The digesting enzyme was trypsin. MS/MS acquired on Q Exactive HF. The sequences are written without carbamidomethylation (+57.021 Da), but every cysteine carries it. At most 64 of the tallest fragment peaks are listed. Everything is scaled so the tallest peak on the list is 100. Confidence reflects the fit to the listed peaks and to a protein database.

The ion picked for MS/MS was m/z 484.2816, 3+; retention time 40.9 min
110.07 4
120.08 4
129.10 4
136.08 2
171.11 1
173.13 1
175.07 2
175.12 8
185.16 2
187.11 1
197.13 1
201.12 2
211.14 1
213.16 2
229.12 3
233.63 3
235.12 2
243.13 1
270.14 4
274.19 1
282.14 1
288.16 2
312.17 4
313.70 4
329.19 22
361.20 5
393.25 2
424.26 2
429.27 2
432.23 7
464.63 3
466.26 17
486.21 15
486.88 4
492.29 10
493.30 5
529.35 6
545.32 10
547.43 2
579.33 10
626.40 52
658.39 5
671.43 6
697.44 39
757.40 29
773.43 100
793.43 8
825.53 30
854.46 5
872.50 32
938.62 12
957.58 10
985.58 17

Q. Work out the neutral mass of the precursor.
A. Subtract 1.00728 from the m/z and multiply the result by 3: 1449.823 Da.

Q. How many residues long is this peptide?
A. Number of residues: 12.

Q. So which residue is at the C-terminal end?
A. Residue: arginine (R).

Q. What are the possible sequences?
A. RQFIIDVLHPGR
P(correct): 0.99

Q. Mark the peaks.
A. imm H at 110.07, imm F at 120.08, y(1) at 175.12, int(VL-CO) at 185.16, int(ID-CO) at 201.12, int(VL) at 213.16, int(ID) at 229.12, y(4)²⁺ at 233.63, y(3)-NH3 at 312.17, y(3) at 329.19, b(3) at 432.23, y(4) at 466.26, b(4) at 545.32, y(5) at 579.33, b(6) at 773.43, y(7) at 793.43, b(7) at 872.50, a(8) at 957.58, b(8) at 985.58

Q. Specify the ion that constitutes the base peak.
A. m/z 773.43 is assigned as b(6), that is, the first 6 residues (RQFIID), charge 1+.

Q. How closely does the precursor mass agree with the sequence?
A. The calculated m/z is 484.2808, so the error is +1.7 ppm.